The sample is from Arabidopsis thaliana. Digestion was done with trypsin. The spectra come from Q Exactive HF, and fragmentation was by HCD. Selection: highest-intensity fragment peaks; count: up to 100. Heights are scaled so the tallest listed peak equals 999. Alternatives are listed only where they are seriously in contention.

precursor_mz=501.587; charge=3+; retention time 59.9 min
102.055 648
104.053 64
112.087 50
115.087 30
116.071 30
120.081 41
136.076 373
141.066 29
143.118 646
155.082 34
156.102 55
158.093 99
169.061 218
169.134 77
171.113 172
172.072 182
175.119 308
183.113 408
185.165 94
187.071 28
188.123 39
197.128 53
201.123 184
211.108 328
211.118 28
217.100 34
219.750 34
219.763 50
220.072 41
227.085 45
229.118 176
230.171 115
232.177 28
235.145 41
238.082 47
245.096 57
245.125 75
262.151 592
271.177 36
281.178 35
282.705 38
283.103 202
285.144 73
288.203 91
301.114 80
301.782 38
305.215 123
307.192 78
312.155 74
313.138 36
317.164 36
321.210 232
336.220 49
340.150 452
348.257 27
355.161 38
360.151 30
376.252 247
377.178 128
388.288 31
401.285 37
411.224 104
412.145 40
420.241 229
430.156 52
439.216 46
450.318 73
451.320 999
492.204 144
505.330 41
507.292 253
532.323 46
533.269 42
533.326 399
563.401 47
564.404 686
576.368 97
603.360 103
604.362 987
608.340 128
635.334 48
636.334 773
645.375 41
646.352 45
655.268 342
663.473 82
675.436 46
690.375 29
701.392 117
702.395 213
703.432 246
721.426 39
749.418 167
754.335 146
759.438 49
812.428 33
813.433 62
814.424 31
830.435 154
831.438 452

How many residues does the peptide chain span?
10 amino acid residues.

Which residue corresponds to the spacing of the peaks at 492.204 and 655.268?
The spacing comes out at 163.064. That corresponds to tyrosine (Y), residue mass 163.063.

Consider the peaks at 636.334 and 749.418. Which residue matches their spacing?
The step is 113.084; leucine or isoleucine (L/I) has residue mass 113.084 and matches it.

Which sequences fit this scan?
[+304.2071]-AMEIVYDDSR
Probability: 99%

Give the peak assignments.
102.055 E immonium
104.053 M immonium
112.087 R-NH3 immonium
136.076 Y immonium
158.093 y1-NH3
175.119 y1
245.125 y2-NH3
262.151 y2
305.215 tag ion
348.257 a1
360.151 y3-NH3
376.252 b1
377.178 y3
492.204 y4
507.292 b2
608.340 a3
636.334 b3
655.268 y5
721.426 a4
749.418 b4
754.335 y6

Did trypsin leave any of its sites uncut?
No missed sites.

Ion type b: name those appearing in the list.
b1, b2, b3 and b4.

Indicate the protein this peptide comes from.
Carbamoyl phosphate synthase arginine-specific large chain, chloroplastic (CARB, Q42601), residues 827 to 836; number of other genes with the same peptide: 3.

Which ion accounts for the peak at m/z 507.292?
Identity of m/z 507.292: b2 - the first 2 residues (AM), charge 1+.